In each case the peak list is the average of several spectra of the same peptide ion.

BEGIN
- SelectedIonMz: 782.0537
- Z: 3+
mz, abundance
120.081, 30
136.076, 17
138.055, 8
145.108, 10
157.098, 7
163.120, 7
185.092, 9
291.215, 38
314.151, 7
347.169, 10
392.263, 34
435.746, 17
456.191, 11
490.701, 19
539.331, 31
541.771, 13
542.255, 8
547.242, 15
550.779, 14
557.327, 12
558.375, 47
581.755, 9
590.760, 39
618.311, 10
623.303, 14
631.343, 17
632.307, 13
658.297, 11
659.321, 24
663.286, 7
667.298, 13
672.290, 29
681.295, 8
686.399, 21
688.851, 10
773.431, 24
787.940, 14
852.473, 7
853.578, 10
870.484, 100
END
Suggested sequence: [iTRAQ4plex]-SDSRS[Phospho]PGSISYLPSFFTK[iTRAQ4plex] - fair, 70% / [iTRAQ4plex]-SDS[Phospho]RSPGSISYLPSFFTK[iTRAQ4plex] - speculative, 15%
Peaks accounted for for the first candidate:
y1: 291.215
y2: 392.263
y3: 539.331
y4: 686.399
y5: 773.431
y6: 870.484
y6++: 435.746
b2: 347.169
b7++: 456.191
b11++: 681.295
y6-H2O: 852.473
b5-H3PO4: 659.321
b8-H2O++: 490.701
b9-H2O++: 547.242
b10-H3PO4++: 550.779
b10-H2O++: 590.760
b11-H3PO4++: 632.307
b11-H2O++: 672.290
b12-H3PO4++: 688.851
PS-CO internal: 157.098
PS internal: 185.092
immonium F: 120.081
immonium Y: 136.076
tag ion: 145.108

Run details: The sample derives from Mus musculus. Ions fragmented via HCD.